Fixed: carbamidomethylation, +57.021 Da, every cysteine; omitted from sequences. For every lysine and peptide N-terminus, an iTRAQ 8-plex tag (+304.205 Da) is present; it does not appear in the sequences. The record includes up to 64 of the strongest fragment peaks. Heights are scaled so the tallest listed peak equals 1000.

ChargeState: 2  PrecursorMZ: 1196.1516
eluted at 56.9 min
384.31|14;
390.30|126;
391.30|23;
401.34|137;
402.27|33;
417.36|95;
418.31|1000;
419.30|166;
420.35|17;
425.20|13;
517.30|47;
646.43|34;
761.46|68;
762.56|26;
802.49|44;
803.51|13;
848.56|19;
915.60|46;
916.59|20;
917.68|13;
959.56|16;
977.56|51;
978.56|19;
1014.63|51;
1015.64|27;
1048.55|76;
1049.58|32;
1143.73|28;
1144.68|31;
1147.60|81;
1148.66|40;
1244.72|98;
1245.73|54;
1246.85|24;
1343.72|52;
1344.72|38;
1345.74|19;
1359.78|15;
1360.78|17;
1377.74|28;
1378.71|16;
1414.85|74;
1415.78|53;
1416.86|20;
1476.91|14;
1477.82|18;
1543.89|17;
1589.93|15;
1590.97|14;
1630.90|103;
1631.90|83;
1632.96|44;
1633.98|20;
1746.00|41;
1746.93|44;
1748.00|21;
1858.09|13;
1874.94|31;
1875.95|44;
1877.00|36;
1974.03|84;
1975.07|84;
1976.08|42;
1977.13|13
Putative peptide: IVEDSEAVTEVLSNAELLR
How sure: very high
Modifications: only the fixed ones
Explained intensity: 85%
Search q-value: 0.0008
Protein match: 26S proteasome non-ATPase regulatory subunit 5 (Psmd5, G3V8G2)
Observed mass: 2390.289 Da
Stretches of unproven order: S5-E6, S13-E16, L17-R19
Peak identities: y3 (401.34), y7 (802.49), y8 (915.60), y9 (1014.63), y10 (1143.73), y11 (1244.72), y12 (1343.72), y13 (1414.85), y15 (1630.90), y16 (1746.00), y17 (1874.94), y18 (1974.03), b1 (418.31), b2 (517.30), b3 (646.43), b4 (761.46), b6 (977.56), b7 (1048.55), b8 (1147.60), b10 (1377.74), b12 (1589.93), y3-NH3 (384.31), b6-H2O (959.56), a1 (390.30), y3 M+1 (402.27), b1 M+1 (419.30), b4 M+1 (762.56), y7 M+1 (803.51), y8 M+1 (916.59), b6 M+1 (978.56), y9 M+1 (1015.64), b7 M+1 (1049.58), b8 M+1 (1148.66), y11 M+1 (1245.73), y12 M+1 (1344.72), b10 M+1 (1378.71), y13 M+1 (1415.78), b12 M+1 (1590.97), y15 M+1 (1631.90), y16 M+1 (1746.93), y17 M+1 (1875.95), y18 M+1 (1975.07)

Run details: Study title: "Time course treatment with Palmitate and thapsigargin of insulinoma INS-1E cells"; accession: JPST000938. Species of origin: Rattus rattus. Conditions of this sample: material: INS-1E insulinoma cells; strain: INS-1E. The digesting enzyme was trypsin. The spectra come from LTQ Orbitrap Velos, and fragmentation was by CID. Low-resolution MS/MS; allow 0.5 m/z on fragment masses.